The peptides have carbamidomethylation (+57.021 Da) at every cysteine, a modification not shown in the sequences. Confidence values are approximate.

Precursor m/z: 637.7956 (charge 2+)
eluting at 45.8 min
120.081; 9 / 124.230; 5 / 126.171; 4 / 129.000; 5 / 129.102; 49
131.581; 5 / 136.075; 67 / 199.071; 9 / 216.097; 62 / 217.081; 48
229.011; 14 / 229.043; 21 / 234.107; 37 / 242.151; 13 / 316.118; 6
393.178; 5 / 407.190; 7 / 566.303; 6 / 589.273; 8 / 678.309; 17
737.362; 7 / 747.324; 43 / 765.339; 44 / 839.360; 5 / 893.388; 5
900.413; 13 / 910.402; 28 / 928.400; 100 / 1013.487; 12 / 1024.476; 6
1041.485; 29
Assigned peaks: 928.400 b8; 136.075 immonium Y; 216.097 y2-H2O; 217.081 y2-NH3; 765.339 b7; 747.324 b7-H2O; 234.107 y2; 1041.485 b9; 678.309 b6; 242.151 IQ internal; 1013.487 a9; 407.190 b3; 393.178 AASY internal
Shortlist: {"KYDEAASYIQS": "99%"}
PTMs: none | Formula: C56H83N13O21 | Error: -4.7 ppm | Backbone bonds with an ion: 5 of 10 | Protein: Guanine nucleotide-binding protein G(i) subunit alpha-2 (GNAI2, P04899) | Organism: Homo sapiens | Measured neutral mass: 1273.577 Da | Order not shown by the fragments: K1-D3, E4-A6, Q10-S11

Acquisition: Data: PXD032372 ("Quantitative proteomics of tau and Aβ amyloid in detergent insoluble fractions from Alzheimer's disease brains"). Sample organism: Homo sapiens. Sample conditions: material: frontal cortex; clinical group: Alzheimer's disease. Cleavage enzyme: Lys-N. Measured on Orbitrap Eclipse (HCD).